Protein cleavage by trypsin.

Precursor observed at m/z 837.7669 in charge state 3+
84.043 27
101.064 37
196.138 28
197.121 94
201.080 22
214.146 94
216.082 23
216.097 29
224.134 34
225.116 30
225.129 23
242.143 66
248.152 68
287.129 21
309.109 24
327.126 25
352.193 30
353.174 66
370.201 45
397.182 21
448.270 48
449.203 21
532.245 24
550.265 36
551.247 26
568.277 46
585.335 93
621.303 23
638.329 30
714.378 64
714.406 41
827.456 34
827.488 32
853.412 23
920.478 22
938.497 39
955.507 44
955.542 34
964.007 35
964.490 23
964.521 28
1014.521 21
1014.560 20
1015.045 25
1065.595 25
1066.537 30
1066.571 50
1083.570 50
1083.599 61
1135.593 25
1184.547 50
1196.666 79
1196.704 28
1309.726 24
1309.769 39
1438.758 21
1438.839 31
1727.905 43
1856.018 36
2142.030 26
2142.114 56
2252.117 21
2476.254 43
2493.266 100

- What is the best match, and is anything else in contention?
  QLQNTAQSMAELLQQIEHSITK
Certainty: 0.99
Not ruled out: nothing close

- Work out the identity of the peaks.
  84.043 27 imm(E-H2O)
101.064 37 ?
196.138 28 ?
197.121 94 ?
201.080 22 ?
214.146 94 ?
216.082 23 ?
216.097 29 ?
224.134 34 ?
225.116 30 ?
225.129 23 ?
242.143 66 ?
248.152 68 ?
287.129 21 ?
309.109 24 ?
327.126 25 ?
352.193 30 b3-H2O+
353.174 66 ?
370.201 45 b3+
397.182 21 ?
448.270 48 y4+
449.203 21 ?
532.245 24 ?
550.265 36 ?
551.247 26 ?
568.277 46 b5-NH3+
585.335 93 y5+
621.303 23 ?
638.329 30 b6-H2O+
714.378 64 y6+
714.406 41 ?
827.456 34 y7+
827.488 32 ?
853.412 23 b8-H2O+
920.478 22 ?
938.497 39 y8-NH3+
955.507 44 y8+
955.542 34 ?
964.007 35 y17++
964.490 23 ?
964.521 28 ?
1014.521 21 y18++
1014.560 20 ?
1015.045 25 ?
1065.595 25 ?
1066.537 30 y9-NH3+
1066.571 50 ?
1083.570 50 y9+
1083.599 61 ?
1135.593 25 y20++
1184.547 50 b11-H2O+
1196.666 79 y10+
1196.704 28 ?
1309.726 24 y11+
1309.769 39 ?
1438.758 21 ?
1438.839 31 ?
1727.905 43 y15+
1856.018 36 ?
2142.030 26 ?
2142.114 56 y19+
2252.117 21 y20-H2O+
2476.254 43 ?
2493.266 100 ?

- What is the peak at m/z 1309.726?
  That's y11+ at m/z 1309.726, in other words the last 11 residues (LLQQIEHSITK), charge 1+.